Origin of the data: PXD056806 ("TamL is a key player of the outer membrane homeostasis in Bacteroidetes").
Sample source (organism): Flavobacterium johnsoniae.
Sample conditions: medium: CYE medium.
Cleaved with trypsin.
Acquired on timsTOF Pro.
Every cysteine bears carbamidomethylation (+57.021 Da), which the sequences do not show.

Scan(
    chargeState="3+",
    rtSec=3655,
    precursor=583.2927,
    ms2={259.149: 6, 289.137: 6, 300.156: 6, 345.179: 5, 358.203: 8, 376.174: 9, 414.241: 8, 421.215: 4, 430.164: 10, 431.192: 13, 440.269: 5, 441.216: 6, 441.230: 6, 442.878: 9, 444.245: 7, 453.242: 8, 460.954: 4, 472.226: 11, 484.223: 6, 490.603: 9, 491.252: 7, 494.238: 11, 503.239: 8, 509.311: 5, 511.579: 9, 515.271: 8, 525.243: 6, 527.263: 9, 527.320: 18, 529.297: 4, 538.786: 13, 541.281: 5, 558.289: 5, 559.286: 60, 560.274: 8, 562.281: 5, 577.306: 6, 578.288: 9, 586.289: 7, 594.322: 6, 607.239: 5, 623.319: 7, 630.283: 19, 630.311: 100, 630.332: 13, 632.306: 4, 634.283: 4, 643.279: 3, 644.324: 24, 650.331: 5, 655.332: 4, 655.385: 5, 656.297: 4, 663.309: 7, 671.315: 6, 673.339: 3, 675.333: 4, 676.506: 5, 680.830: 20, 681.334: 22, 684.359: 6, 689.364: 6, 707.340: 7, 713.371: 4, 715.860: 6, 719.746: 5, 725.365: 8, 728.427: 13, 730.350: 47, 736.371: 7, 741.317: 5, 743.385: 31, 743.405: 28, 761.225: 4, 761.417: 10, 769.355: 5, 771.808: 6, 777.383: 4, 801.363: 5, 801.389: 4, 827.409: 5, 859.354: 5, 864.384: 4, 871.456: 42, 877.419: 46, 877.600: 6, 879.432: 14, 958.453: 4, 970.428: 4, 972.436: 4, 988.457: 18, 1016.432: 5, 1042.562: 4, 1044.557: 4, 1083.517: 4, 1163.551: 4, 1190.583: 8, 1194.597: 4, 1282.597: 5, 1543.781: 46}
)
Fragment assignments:
  559.286 y4
  673.339 y5
  730.350 y6
  877.419 y7
  503.239 y8^2
  345.179 b3
  444.245 b4
  630.311 b6
  743.385 b7
  871.456 b8
  801.389 b14^2
  541.281 y4-H2O
  655.332 y5-H2O
  656.297 y5-NH3
  988.457 y8-NH3
  494.238 y8-H2O^2
  586.289 b11-H2O^2
  300.156 int DAL
Call: SEKVDALQFGNPWEK
Reliability: almost certain, 99%
Other candidates: nothing close
Elemental formula: C79H118N20O25 | Calculated mass: 1746.8577 Da | Error: -0.8 ppm | Bond coverage: 9 of 14 | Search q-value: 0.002 | Precursor neutral mass: 1746.856 Da | Residues whose order the peaks leave open: S1-K3, D5-A6, P12-E14